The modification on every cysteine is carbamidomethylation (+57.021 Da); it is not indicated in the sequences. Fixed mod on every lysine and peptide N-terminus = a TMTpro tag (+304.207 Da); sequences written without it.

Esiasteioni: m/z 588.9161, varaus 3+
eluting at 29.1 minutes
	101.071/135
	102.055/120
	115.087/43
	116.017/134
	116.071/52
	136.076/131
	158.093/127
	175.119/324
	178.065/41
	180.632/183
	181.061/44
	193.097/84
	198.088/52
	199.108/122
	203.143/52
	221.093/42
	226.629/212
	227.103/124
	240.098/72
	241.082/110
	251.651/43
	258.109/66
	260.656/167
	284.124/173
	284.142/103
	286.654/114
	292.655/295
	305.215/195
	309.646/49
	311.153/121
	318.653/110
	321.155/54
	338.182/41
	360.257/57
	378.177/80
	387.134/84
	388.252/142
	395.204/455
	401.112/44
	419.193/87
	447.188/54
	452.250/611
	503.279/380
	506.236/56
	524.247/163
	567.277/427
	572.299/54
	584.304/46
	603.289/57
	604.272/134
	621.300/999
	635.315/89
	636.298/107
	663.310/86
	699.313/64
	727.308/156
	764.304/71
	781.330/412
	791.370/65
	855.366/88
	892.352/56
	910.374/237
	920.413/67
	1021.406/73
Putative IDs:
  M[+15.9949]DCQECPEGYR (prob. 0.99)
Modifications: oxidation on M1
Mass error: +1.5 ppm
Cleavages seen: 10 of 10
Organism: Homo sapiens
Neutral mass: 1763.726 Da
Assignments:
	101.071/135 Imm-Q
	102.055/120 Imm-E
	115.087/43 ?
	116.017/134 ?
	116.071/52 ?
	136.076/131 Imm-Y
	158.093/127 y(1)-NH3
	175.119/324 y(1)
	178.065/41 ?
	180.632/183 ?
	181.061/44 ?
	193.097/84 GY-CO internal
	198.088/52 ?
	199.108/122 PE-CO internal
	203.143/52 ?
	221.093/42 GY internal
	226.629/212 ?
	227.103/124 PE internal
	240.098/72 QE-H2O internal
	241.082/110 ?
	251.651/43 ?
	258.109/66 QE internal
	260.656/167 ?
	284.124/173 PEG internal
	284.142/103 ?
	286.654/114 ?
	292.655/295 ?
	305.215/195 cleaved tag
	309.646/49 ?
	311.153/121 y(5)++
	318.653/110 ?
	321.155/54 y(2)-NH3
	338.182/41 y(2)
	360.257/57 ?
	378.177/80 y(3)-NH3
	387.134/84 ECP internal
	388.252/142 ?
	395.204/455 y(3)
	401.112/44 ?
	419.193/87 ?
	447.188/54 PEGY internal
	452.250/611 b(1)
	503.279/380 b(2)-CH4SO
	506.236/56 y(4)-H2O
	524.247/163 y(4)
	567.277/427 b(2)
	572.299/54 ?
	584.304/46 ?
	603.289/57 y(5)-H2O
	604.272/134 y(5)-NH3
	621.300/999 y(5)
	635.315/89 ?
	636.298/107 ?
	663.310/86 b(3)-CH4SO
	699.313/64 a(3)
	727.308/156 b(3)
	764.304/71 y(6)-NH3
	781.330/412 y(6)
	791.370/65 b(4)-CH4SO
	855.366/88 b(4)
	892.352/56 ?
	910.374/237 y(7)
	920.413/67 b(5)-CH4SO
	1021.406/73 y(8)-NH3

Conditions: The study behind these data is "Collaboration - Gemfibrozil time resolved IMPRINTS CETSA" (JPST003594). The analysed material came from Homo sapiens. Sample details: strain: PC3; fraction: 18. The enzyme used for digestion was trypsin. MS2 spectra: HCD, acquired on Q Exactive.